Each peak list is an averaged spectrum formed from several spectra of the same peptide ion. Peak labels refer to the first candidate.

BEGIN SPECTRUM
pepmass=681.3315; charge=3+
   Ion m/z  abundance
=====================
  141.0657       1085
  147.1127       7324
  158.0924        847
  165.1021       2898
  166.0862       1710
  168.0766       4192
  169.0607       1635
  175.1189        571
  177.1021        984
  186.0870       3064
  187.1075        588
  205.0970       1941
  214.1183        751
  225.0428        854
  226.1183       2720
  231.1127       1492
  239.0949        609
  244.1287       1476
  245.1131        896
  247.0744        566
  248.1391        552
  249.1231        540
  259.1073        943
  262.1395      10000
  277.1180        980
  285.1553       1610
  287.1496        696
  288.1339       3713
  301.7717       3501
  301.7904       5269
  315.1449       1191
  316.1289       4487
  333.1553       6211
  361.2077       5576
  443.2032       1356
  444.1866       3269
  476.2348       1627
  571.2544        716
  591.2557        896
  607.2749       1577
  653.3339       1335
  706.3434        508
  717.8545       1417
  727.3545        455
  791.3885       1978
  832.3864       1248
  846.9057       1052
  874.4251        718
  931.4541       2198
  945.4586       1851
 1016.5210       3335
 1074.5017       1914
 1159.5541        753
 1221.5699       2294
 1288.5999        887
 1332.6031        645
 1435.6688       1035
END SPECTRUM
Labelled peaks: 147.1127 = y1 +K | 262.1395 = y2 +D | 361.2077 = y3 +V | 476.2348 = y4 +D | 607.2749 = y5 +M | 706.3434 = y6 +V | 931.4541 = y8 +PQ | 653.3339 = y11++ +AFR | 717.8545 = y12++ +E | 791.3885 = y13++ +F | 186.0870 = b2 +QG | 333.1553 = b3 +F | 244.1287 = y2-H2O | 245.1131 = y2-NH3 | 846.9057 = y14-NH3++ | 168.0766 = b2-H2O | 169.0607 = b2-NH3 | 315.1449 = b3-H2O | 316.1289 = b3-NH3 | 443.2032 = b4-H2O | 444.1866 = b4-NH3 | 591.2557 = b5-NH3 | 832.3864 = b14-H2O++ | 158.0924 = a2 | 177.1021 = internal GF-CO | 205.0970 = internal GF | 226.1183 = internal PQ | 231.1127 = internal VM | 247.0744 = internal MD | 249.1231 = internal FE-CO | 259.1073 = internal FE-H2O | 277.1180 = internal FE | 571.2544 = internal PQVMD
Plausible peptides:
1. QGFQFEAFRPQVMDVDK 0.99
Chemical formula: C92H136N24O27S
Calculated monoisotopic mass: 2040.9727 Da
Explained intensity: 67%
Cleavages seen: 12 of 16
Protein: Ras-like GTPase YcjX (ycjX, P76046)
Location: 429-445
Species: Escherichia coli

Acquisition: Organism of origin: Escherichia coli. Which fragmentation method? HCD.